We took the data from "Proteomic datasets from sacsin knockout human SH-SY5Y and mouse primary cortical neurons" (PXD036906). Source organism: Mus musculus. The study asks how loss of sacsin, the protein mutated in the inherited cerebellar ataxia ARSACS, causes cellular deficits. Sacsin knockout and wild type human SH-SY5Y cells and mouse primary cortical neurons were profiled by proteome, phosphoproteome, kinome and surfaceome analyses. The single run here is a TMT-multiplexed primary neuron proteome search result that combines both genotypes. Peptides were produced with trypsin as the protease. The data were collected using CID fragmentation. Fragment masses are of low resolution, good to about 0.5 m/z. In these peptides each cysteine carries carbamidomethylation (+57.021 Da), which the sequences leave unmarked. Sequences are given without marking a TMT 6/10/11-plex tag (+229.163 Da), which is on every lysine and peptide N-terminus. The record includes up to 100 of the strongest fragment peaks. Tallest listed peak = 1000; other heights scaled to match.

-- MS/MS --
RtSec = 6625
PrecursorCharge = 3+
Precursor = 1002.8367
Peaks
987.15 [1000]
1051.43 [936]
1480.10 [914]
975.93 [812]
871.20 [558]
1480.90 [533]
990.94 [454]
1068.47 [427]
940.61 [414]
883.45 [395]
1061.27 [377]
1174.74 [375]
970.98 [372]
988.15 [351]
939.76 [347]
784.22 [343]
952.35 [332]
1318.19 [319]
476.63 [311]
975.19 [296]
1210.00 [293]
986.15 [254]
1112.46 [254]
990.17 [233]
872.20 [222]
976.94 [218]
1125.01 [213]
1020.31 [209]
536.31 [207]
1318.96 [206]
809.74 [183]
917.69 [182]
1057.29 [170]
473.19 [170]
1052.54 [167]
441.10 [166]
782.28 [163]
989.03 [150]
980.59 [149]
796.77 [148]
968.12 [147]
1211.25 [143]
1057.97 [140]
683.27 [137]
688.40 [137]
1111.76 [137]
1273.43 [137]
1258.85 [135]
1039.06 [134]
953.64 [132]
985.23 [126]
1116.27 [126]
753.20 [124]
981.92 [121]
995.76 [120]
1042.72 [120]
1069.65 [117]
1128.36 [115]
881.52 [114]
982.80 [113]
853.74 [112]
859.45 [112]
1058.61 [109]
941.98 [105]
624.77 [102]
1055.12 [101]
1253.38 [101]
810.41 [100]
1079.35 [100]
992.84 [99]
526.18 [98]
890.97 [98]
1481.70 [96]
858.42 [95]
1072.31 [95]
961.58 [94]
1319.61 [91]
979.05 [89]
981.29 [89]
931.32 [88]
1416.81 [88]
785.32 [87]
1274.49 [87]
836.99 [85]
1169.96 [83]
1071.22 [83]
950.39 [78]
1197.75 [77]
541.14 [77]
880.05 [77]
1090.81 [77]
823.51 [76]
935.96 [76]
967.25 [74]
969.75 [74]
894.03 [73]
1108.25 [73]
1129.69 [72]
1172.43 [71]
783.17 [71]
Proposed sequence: LDSQNAQGFEWLFLAWSPDNSPVR (very likely, 90%)
PTMs: only the fixed ones; Molecular formula: C135[13C]4H201N34[15N]O40; Monoisotopic mass: 3005.4875 Da; Precursor mass error: +0.3 ppm; Share of listed intensity explained: 21%; Precursor neutral mass: 3005.488 Da
Marked peaks:
mz,ion
784.22,y7
871.20,y8
1057.29,y9
1128.36,y10
858.42,b6
986.15,b7
1319.61,b10
809.74,b12(2+)
883.45,b13(2+)
939.76,b14(2+)
975.93,b15(2+)
1068.47,b16(2+)
1416.81,b23(2+)
1172.43,b9-H2O
785.32,y7+i
872.20,y8+i